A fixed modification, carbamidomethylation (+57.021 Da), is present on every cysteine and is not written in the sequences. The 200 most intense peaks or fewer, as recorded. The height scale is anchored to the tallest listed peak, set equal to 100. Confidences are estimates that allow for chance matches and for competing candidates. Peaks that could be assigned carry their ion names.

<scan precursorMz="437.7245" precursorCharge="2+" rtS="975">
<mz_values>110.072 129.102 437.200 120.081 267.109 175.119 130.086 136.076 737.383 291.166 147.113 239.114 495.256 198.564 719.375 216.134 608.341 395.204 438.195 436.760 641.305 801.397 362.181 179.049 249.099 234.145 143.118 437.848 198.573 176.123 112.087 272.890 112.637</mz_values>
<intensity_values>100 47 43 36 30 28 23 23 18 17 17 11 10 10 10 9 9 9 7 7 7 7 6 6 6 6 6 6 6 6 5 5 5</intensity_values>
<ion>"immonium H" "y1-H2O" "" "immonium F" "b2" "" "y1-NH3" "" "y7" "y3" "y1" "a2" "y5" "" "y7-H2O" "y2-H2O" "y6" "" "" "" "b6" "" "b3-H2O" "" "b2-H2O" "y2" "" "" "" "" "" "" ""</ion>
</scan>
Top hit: HEIGFGSK
Match confidence: 99%
Mods: none | Molecular formula: C39H59N11O12 | Theoretical neutral mass: 873.4345 Da | Error: -0.0 ppm | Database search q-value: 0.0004 | Protein match: Parkinson disease protein 7 (PARK7, Q99497) | Position in protein: 115-122 | Protein's organism: Homo sapiens | Precursor neutral mass: 873.434 Da | Stretches of unproven order: G4-F5

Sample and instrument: Derived from Homo sapiens. Digestion enzyme: trypsin. The instrument in this experiment was Q Exactive HF.